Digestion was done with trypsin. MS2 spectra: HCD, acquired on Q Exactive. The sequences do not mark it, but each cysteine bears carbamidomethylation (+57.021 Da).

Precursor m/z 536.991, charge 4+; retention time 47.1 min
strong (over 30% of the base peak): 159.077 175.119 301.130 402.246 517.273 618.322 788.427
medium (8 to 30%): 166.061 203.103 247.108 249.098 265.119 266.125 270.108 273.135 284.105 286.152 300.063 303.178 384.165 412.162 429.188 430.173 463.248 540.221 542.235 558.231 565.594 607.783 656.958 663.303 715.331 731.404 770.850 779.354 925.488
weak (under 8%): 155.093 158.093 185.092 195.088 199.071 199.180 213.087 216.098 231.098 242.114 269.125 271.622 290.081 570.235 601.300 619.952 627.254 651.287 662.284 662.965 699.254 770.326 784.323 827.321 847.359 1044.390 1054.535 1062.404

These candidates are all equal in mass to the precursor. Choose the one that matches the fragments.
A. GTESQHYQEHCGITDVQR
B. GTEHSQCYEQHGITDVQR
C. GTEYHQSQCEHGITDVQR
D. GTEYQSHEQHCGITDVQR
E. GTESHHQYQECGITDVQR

Option C: GTEYHQSQCEHGITDVQR.

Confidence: 0.99
Assigned peaks: y(1)-NH3 158.09 | b(2) 159.08 | y(1) 175.12 | internal-HG 195.09 | internal-TE-CO 203.10 | internal-TE-H2O 213.09 | internal-QS 216.10 | internal-TE 231.10 | internal-HQ 266.13 | b(3)-H2O 270.11 | internal-YH-CO 273.14 | y(2)-NH3 286.15 | internal-CE 290.08 | internal-YH 301.13 | y(2) 303.18 | y(3) 402.25 | internal-EYH-H2O 412.16 | internal-YHQ 429.19 | internal-EYH 430.17 | y(8)^2 463.25 | y(4) 517.27 | internal-EYHQ 558.23 | y(14)^3 565.59 | b(5)-H2O 570.24 | y(5)-NH3 601.30 | y(10)^2 607.78 | y(5) 618.32 | y(15)^3 619.95 | y(16)^3 662.97 | y(11)-NH3^2 663.30 | y(12)^2 715.33 | y(6) 731.40 | y(13)-NH3^2 770.85 | y(13)^2 779.35 | y(7) 788.43 | y(8) 925.49 | y(9) 1054.54